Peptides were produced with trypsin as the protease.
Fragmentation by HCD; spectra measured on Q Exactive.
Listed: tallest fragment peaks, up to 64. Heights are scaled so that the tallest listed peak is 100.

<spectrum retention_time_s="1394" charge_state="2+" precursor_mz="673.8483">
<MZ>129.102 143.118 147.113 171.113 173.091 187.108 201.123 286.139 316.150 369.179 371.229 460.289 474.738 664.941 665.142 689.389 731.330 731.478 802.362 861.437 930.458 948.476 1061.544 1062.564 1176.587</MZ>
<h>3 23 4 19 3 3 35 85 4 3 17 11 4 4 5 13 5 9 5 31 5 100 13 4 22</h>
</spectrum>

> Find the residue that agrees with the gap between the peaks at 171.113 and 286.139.
Peak-to-peak difference 115.026; matches aspartate (D), residue mass 115.027.

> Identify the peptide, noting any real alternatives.
VADISGDTQK[+114.0429]AK
Estimated confidence: confident

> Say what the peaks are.
- 948.476: y8
- 286.139: b3
- 201.123: y2-NH3
- 861.437: y7
- 143.118: a2
- 1176.587: y10
- 171.113: b2
- 1061.544: y9
- 689.389: y5
- 460.289: y3
- 930.458: y8-H2O
- 147.113: y1
- 474.738: y8++
- 316.150: int DIS
- 129.102: y1-H2O

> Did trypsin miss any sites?
Missed sites: 0.

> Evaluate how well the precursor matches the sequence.
m/z calculated: 673.8492. Resulting error: -1.3 ppm.